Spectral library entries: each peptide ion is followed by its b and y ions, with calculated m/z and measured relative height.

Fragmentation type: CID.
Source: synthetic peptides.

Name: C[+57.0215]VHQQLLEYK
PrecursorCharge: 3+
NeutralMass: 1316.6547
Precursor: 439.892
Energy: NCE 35
mass_to_charge: [147.113,199.086,220.113,260.106,263.116,276.655,310.176,327.145,333.197,383.687,397.165,397.226,439.219,440.229,461.256,504.750,525.224,529.785,552.303,579.319,586.282,653.282,665.387,766.366,793.445,879.451,921.504,1008.493]
RelativeIntensity: [8.4,5.1,0.7,4.9,11.4,7.8,100.0,31.9,4.8,37.8,31.9,31.9,0.6,0.3,14.7,43.8,9.9,80.3,98.5,9.4,18.6,32.1,27.7,20.9,3.7,4.2,0.5,2.3]
annotation: ["y1","b3(2+)","y3(2+)","b2","b4(2+)","y4(2+)","y2","b5(2+)","y5(2+)","b6(2+)","b3","y6(2+)","y3","b7(2+)","y7(2+)","b8(2+)","b4","y8(2+)","y4","y9(2+)","b9(2+)","b5","y5","b6","y6","b7","y7","b8"]

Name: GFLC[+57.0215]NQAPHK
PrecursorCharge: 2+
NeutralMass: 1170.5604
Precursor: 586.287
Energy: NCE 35
mass_to_charge: [205.097,284.172,318.181,381.224,427.701,452.262,478.212,484.243,513.235,557.777,580.320,592.255,694.363,720.313,791.350,854.394,888.403,967.478,1025.462,1114.546]
RelativeIntensity: [8.4,8.7,12.3,67.7,24.2,34.0,8.0,100.0,5.3,15.6,6.9,0.9,42.1,11.8,27.6,60.4,2.4,15.2,26.3,0.1]
annotation: ["b2","y2","b3","y3","y7(2+)","y4","b4","y8(2+)","b9(2+)","y9(2+)","y5","b5","y6","b6","b7","y7","b8","y8","b9","y9"]

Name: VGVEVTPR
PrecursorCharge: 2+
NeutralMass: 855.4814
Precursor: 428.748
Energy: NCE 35
mass_to_charge: [157.097,175.119,236.648,256.166,272.172,301.169,350.703,373.219,379.214,385.208,472.288,484.277,585.324,601.330,682.377,700.399,757.420]
RelativeIntensity: [7.9,1.7,0.2,21.1,19.2,0.8,64.0,61.8,2.7,37.5,80.2,23.7,5.0,100.0,0.7,17.1,25.1]
annotation: ["b2","y1","y4(2+)","b3","y2","y5(2+)","y6(2+)","y3","y7(2+)","b4","y4","b5","b6","y5","b7","y6","y7"]